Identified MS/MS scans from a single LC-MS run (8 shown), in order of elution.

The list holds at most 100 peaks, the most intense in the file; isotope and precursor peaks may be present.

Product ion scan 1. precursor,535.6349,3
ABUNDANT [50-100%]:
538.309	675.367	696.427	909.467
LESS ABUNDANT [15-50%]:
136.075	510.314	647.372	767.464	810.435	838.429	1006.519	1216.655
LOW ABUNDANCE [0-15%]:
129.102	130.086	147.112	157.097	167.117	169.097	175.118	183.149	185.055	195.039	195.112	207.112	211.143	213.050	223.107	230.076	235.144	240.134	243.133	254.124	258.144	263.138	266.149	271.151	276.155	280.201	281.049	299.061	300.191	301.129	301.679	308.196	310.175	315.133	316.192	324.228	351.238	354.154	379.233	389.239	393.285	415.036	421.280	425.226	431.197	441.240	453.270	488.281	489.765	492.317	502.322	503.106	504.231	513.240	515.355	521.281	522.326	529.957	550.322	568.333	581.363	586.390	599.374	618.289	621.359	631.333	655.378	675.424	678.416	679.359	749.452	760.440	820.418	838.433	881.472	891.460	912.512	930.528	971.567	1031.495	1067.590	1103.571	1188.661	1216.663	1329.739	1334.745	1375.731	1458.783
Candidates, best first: {"NRPGIHYAPPILEK": "99%"}
From protein: Uncharacterized leukocidin-like protein 2 (SA1813, Q99SN7) | Precursor neutral mass: 1603.883 Da
Ions assigned: 129.102 = y1-H2O, 130.086 = y1-NH3, 136.075 = immonium Y, 147.112 = y1, 167.117 = PP-CO internal, 169.097 = AP internal, 183.149 = PI-CO internal, 195.112 = PP internal, 211.143 = PI internal, 243.133 = LE internal, 254.124 = b2-NH3, 258.144 = y2-H2O, 266.149 = APP internal, 271.151 = b2, 276.155 = y2, 300.191 = y5++, 301.129 = HY internal, 308.196 = PPI internal, 324.228 = PIL internal, 379.233 = APPI internal, 389.239 = y3, 421.280 = PPIL internal, 425.226 = b4, 453.270 = PILE internal, 502.322 = y4, 510.314 = a5, 521.281 = b5-NH3, 529.957 = parent-NH3+++, 538.309 = b5, 550.322 = PPILE internal, 581.363 = y5-H2O, 599.374 = y5, 647.372 = a6, 675.367 = b6, 678.416 = y6-H2O, 696.427 = y6, 749.452 = y7-H2O, 767.464 = y7, 810.435 = a7, 820.418 = b7-H2O, 838.433 = b7, 881.472 = a8, 891.460 = b8-H2O, 909.467 = b8, 912.512 = y8-H2O, 930.528 = y8, 1006.519 = b9, 1067.590 = y9, 1103.571 = b10, 1188.661 = a11, 1216.655 = b11, 1329.739 = b12, 1334.745 = y12, 1458.783 = b13

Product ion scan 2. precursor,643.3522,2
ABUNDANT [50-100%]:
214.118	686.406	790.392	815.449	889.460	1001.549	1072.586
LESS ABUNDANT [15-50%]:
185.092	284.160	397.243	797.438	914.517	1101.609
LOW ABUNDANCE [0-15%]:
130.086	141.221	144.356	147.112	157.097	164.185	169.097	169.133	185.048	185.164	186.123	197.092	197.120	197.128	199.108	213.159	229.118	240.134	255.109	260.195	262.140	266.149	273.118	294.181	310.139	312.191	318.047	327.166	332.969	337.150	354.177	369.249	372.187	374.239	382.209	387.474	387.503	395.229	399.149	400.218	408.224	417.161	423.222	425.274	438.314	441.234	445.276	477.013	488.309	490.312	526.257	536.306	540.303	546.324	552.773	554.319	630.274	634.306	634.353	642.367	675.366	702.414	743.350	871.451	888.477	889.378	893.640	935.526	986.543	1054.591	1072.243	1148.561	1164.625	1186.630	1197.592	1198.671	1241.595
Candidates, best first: {"SPVIVDETANIK": "99%"}
Precursor neutral mass: 1284.690 Da
Ions assigned: 130.086 = y1-NH3, 147.112 = y1, 157.097 = a2, 185.092 = b2, 260.195 = y2, 266.149 = b3-H2O, 284.160 = b3, 369.249 = a4, 374.239 = y3, 397.243 = b4, 400.218 = TANI internal, 417.161 = DETA internal, 445.276 = y4, 546.324 = y5, 675.366 = y6, 790.392 = y7, 871.451 = y8-H2O, 889.460 = y8, 1101.609 = y10, 1198.671 = y11

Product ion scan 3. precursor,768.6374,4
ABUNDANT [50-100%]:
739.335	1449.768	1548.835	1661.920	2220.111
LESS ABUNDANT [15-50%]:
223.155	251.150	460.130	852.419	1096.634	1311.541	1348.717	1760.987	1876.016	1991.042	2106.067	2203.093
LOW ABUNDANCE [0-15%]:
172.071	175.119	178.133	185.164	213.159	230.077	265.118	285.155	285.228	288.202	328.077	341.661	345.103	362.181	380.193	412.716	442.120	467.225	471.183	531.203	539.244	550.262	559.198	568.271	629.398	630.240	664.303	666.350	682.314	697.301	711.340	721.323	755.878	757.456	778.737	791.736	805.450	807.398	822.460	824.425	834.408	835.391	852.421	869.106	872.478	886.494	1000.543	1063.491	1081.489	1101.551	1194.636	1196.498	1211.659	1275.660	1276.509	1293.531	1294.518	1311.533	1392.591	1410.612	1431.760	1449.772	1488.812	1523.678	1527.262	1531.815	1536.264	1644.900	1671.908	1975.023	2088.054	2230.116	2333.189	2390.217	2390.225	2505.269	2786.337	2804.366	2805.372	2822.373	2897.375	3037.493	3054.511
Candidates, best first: {"HIESTNGINDDDVIVTHDAVRPFLTHR": "99%"}
From protein: Ribitol-5-phosphate cytidylyltransferase 1 (tarI1, Q99WW8) | Precursor neutral mass: 3070.520 Da
Ions assigned: 172.071 = NG internal, 175.119 = y1, 185.164 = VI-CO internal, 213.159 = VI internal, 223.155 = a2, 230.077 = ND internal, 251.150 = b2, 285.155 = NGI internal, 341.661 = b6++, 345.103 = NDD internal, 362.181 = b3-H2O, 380.193 = b3, 460.130 = NDDD internal, 467.225 = b4, 550.262 = b5-H2O, 568.271 = b5, 664.303 = b6-H2O, 666.350 = y11-NH3++, 682.314 = b6, 697.301 = b13-NH3++, 711.340 = a7, 721.323 = b7-H2O, 739.335 = b7, 822.460 = y14-H2O++, 824.425 = a8, 834.408 = b8-H2O, 835.391 = b8-NH3, 852.421 = b8, 869.106 = y23+++, 872.478 = y15-NH3++, 1081.489 = b10, 1096.634 = y9, 1101.551 = y19-H2O++, 1194.636 = y10-NH3, 1211.659 = y10, 1293.531 = b12-H2O, 1294.518 = b12-NH3, 1311.541 = b12, 1348.717 = y11, 1392.591 = b13-H2O, 1410.612 = b13, 1431.760 = y12-H2O, 1449.772 = y12, 1531.815 = y13-NH3, 1536.264 = parent++, 1548.835 = y13, 1644.900 = y14-NH3, 1661.920 = y14, 1760.987 = y15, 1876.016 = y16, 1991.042 = y17, 2088.054 = y18-H2O, 2106.067 = y18, 2203.093 = y19-NH3, 2220.111 = y19, 2333.189 = y20, 2390.225 = y21, 2804.366 = y25-NH3, 2805.372 = y25-NH3 13C

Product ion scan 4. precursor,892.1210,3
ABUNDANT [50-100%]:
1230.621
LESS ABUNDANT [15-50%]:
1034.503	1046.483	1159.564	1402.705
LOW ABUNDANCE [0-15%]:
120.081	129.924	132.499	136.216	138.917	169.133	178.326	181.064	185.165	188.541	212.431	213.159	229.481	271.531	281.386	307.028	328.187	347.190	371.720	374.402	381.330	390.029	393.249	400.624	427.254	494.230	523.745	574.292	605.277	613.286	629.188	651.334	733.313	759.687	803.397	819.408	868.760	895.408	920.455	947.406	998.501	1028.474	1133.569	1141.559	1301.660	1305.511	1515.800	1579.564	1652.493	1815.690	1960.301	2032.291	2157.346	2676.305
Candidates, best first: {"IVDVM(+15.99)TQENLITAPVNTTLEEAEK": "99%"}
From protein: Inosine-5'-monophosphate dehydrogenase (guaB, P65169) | Precursor neutral mass: 2673.341 Da
Ions assigned: 185.165 = a2, 213.159 = b2, 328.187 = b3, 347.190 = y3, 427.254 = b4, 574.292 = b5, 605.277 = y5, 651.334 = y12++, 803.397 = b7, 819.408 = y7, 920.455 = y8, 1028.474 = b9-H2O, 1034.503 = y9, 1046.483 = b9, 1133.569 = y10, 1141.559 = b10-H2O, 1159.564 = b10, 1230.621 = y11, 1301.660 = y12, 1402.705 = y13, 1515.800 = y14

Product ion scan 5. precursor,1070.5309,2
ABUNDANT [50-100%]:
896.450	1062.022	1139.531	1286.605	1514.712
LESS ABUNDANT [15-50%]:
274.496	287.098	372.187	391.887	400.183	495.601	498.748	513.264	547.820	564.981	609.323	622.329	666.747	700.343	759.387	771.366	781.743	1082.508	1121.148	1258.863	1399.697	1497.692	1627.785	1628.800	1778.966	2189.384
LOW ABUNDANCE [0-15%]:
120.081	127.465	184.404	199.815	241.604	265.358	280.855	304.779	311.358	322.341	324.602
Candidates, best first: {"GNDILIDLFGADHHGYINR": "99%"}
From protein: Arginine--tRNA ligase (argS, Q932F6) | Precursor neutral mass: 2139.047 Da
Ions assigned: 120.081 = immonium F, 287.098 = b3, 372.187 = a4, 400.183 = b4, 513.264 = b5, 609.323 = b6-NH3, 622.329 = y5, 700.343 = y12++, 759.387 = y6, 896.450 = y7, 1062.022 = parent-NH3++, 1082.508 = y9, 1139.531 = y10, 1286.605 = y11, 1399.697 = y12, 1497.692 = y13-NH3, 1514.712 = y13, 1627.785 = y14, 1628.800 = y14 13C

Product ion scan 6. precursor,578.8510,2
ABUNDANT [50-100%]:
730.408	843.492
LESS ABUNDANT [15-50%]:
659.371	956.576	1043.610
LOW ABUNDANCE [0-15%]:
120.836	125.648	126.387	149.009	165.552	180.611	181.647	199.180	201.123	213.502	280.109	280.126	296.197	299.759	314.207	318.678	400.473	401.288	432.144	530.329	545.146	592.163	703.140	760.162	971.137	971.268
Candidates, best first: {"LSLLAEELLR": "99%"}
Precursor neutral mass: 1155.687 Da
Ions assigned: 201.123 = b2, 296.197 = b3-H2O, 314.207 = b3, 401.288 = y3, 530.329 = y4, 659.371 = y5, 730.408 = y6, 843.492 = y7, 956.576 = y8, 1043.610 = y9

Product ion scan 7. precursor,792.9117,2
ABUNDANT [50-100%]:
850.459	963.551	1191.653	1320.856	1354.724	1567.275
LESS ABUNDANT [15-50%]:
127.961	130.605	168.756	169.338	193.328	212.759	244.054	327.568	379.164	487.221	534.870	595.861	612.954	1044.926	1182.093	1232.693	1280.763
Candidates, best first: {"TEYDLLYLLAENK": "90%"}
From protein: Response regulator ArlR (arlR, P0C000) | Precursor neutral mass: 1583.809 Da
Ions assigned: 850.459 = y7, 963.551 = y8, 1191.653 = y10, 1354.724 = y11

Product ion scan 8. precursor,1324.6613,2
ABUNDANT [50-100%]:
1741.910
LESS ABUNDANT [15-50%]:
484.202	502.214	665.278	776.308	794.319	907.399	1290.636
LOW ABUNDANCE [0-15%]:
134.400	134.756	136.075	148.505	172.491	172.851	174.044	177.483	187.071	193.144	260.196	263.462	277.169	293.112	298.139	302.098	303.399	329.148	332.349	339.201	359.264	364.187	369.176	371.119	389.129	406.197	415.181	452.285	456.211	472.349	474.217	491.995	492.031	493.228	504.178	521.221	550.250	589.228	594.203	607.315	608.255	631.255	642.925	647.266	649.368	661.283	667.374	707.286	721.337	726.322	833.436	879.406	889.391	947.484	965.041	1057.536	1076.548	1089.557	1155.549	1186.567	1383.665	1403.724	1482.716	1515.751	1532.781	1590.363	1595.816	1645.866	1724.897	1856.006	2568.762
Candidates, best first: {"DADSLYEIPLQLSQQNMDDIVIK": "99%"}
From protein: CTP synthase (pyrG, P65923) | Precursor neutral mass: 2647.308 Da
Ions assigned: 136.075 = immonium Y, 187.071 = b2, 260.196 = y2, 293.112 = YE internal, 302.098 = b3, 339.201 = PLQ internal, 359.264 = y3, 364.187 = SLY internal, 371.119 = b4-H2O, 389.129 = b4, 406.197 = LYE internal, 452.285 = IPLQ internal, 472.349 = y4, 474.217 = a5, 484.202 = b5-H2O, 493.228 = SLYE internal, 502.214 = b5, 647.266 = b6-H2O, 665.278 = b6, 667.374 = PLQLSQ internal, 776.308 = b7-H2O, 794.319 = b7, 833.436 = y7, 879.406 = a8, 889.391 = b8-H2O, 907.399 = b8, 947.484 = y8, 1057.536 = y9-H2O, 1186.567 = y10-NH3, 1290.636 = y11, 1403.724 = y12, 1724.897 = y15-NH3, 1741.910 = y15

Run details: The sample was prepared from Staphylococcus aureus. Sample conditions: extract: insoluble protein fraction, trypsin digest. Digest: trypsin. The spectra were recorded on Q Exactive.